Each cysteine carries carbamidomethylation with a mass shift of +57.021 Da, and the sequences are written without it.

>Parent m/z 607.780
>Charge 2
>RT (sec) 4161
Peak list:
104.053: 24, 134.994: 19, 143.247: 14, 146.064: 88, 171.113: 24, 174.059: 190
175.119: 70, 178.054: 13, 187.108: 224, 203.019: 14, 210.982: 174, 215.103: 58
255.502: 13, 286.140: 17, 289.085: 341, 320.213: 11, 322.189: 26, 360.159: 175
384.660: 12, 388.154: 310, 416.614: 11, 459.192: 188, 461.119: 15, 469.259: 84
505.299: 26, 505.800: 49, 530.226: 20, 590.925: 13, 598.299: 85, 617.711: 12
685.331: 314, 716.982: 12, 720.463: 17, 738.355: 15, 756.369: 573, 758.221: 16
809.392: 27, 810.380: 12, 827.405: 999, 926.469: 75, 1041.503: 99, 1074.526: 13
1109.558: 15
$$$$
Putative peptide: [Acetyl]-MDVAASEFFR, probability 0.99
Matched intensity: 90% | Bond coverage: 9 of 9 | Protein match: Alpha-enolase (ENO1, P06733) | Protein positions: 244-253 | Organism: Homo sapiens
Peaks accounted for: [(104.053, "imm(M)"), (146.064, "a1"), (171.113, "int VA"), (174.059, "b1"), (175.119, "y1"), (187.108, "int DV-CO"), (215.103, "int DV"), (286.140, "int DVA"), (289.085, "b2"), (322.189, "y2"), (360.159, "a3"), (388.154, "b3"), (459.192, "b4"), (469.259, "y3"), (530.226, "b5"), (598.299, "y4"), (685.331, "y5"), (738.355, "y6-H2O"), (756.369, "y6"), (809.392, "y7-H2O"), (810.380, "y7-NH3"), (827.405, "y7"), (926.469, "y8"), (1041.503, "y9")]

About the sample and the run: The analysed material came from Homo sapiens. Conditions of this sample: strain: U2OS; material: cells; method: Q Exactive HF; fraction: F3. How were the ions fragmented? By HCD.